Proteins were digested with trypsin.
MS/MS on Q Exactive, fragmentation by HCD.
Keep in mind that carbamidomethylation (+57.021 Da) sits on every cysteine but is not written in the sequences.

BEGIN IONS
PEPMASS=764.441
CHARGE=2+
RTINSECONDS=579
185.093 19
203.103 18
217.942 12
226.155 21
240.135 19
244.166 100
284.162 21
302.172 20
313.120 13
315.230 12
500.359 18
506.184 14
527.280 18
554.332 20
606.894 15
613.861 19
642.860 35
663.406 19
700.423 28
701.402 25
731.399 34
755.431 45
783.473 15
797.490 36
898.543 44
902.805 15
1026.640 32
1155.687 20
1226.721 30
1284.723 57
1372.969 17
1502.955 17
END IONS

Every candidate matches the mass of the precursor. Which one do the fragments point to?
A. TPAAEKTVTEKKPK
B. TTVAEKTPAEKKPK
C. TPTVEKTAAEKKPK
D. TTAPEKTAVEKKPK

The peptide is TTVAEKTPAEKKPK (B). b and y ions that find a matching peak: 4 for A, 14 for B, 5 for C and 6 for D.

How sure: 0.99
Ions assigned: y2 (244.17) | b12 (1284.72) | parent-H2O++ (755.43) | y8 (898.54) | y7 (797.49) | b12++ (642.86) | b7 (731.40) | y9 (1026.64) | y11 (1226.72) | b3-H2O (284.16) | y2-H2O (226.16) | y10 (1155.69) | b3 (302.17) | internal PAEKK (554.33) | b2-H2O (185.09) | y11++ (613.86) | y12++ (663.41) | b2 (203.10) | y4 (500.36)